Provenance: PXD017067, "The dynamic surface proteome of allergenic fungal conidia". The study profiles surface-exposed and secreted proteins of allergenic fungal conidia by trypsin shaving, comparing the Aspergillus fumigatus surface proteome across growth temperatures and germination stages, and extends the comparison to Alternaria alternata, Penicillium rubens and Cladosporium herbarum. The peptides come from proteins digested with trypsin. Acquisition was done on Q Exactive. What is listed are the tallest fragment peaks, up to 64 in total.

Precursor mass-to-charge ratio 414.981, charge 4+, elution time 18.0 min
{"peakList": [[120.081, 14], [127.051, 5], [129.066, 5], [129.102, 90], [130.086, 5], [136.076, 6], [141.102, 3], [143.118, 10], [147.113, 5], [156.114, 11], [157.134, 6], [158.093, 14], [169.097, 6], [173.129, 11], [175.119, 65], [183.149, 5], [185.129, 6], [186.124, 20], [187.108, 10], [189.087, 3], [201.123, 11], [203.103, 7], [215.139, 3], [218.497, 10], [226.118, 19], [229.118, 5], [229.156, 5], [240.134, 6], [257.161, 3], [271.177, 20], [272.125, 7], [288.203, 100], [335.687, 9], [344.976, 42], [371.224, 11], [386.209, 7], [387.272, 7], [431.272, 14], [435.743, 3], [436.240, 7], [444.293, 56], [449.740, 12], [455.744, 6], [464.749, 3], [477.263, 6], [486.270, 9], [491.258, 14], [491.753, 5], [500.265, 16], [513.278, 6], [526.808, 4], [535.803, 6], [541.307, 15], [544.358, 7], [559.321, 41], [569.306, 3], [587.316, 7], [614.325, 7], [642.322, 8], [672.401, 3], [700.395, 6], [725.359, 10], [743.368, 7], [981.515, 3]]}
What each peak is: b2 = 129.07, y1-17 = 158.09, int. TV-28 = 173.13, y1 = 175.12, int. GK = 186.12, int. TV = 201.12, int. VE = 229.12, b3-17 = 240.13, b3 = 257.16, y2-17 = 271.18, int. VDG = 272.13, y2 = 288.20, b6^2 = 335.69, y3 = 387.27, y4 = 444.29, b8^2 = 449.74, int. RVET = 486.27, b9-18^2 = 491.26, b9-17^2 = 491.75, b9^2 = 500.27, int. EQRV = 513.28, y5-18 = 541.31, y5 = 559.32, b9-18 = 981.52
Interpretation: AGKEQRVETVDGVLR
How sure: 99%
Monoisotopic mass: 1655.8955 Da; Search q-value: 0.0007; From protein: ATP citrate synthase (AA0117_g249, A0A177DSJ7); Residues: 108-122